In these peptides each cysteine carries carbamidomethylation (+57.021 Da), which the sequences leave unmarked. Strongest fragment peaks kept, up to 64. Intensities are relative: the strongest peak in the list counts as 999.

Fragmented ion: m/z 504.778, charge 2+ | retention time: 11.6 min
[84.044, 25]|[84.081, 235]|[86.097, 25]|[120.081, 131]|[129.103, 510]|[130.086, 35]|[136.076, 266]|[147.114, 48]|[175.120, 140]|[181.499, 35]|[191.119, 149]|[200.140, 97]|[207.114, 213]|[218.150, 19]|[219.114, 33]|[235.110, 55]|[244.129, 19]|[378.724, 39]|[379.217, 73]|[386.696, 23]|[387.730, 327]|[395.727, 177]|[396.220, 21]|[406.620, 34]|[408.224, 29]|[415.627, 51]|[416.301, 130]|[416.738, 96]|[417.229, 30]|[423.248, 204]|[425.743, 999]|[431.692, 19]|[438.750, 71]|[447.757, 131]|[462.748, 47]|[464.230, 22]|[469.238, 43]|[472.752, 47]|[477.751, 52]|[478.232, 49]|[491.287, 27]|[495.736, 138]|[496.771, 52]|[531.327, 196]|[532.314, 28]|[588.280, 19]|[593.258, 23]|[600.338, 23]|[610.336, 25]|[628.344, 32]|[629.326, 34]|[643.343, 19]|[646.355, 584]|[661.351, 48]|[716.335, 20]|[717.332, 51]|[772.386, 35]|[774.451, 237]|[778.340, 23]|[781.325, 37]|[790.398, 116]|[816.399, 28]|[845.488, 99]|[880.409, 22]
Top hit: YAKN[Deamidated]DKLR
Confidence in the match: 99%
PTMs: deamidation on N4; Formula: C44H73N13O14; Monoisotopic mass: 1007.5400 Da; Explained intensity: 46%; Bond coverage: 6 of 7; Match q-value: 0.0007; Observed mass: 1007.541 Da; Stretches of unproven order: K6-L7
Peak annotations: y5 = 646.355, y6(2+) = 387.730, Imm-Y = 136.076, y6 = 774.451, Imm-K-NH3 = 84.081, a2 = 207.114, y7(2+) = 423.248, y4 = 531.327, y1 = 175.120, y3 = 416.301, y7 = 845.488, internal AK = 200.140, y6-NH3(2+) = 379.217, b2 = 235.110, b4 = 478.232, y6-H2O(2+) = 378.724, y5-NH3 = 629.326, y5-H2O = 628.344, Imm-L/I = 86.097, b5 = 593.258, internal KN[Deamidated] = 244.129

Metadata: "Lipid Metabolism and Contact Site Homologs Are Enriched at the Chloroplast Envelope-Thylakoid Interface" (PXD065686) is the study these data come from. Taxon: Lathyrus oleraceus. Enzyme used for proteolysis: trypsin. Spectra from Orbitrap Eclipse.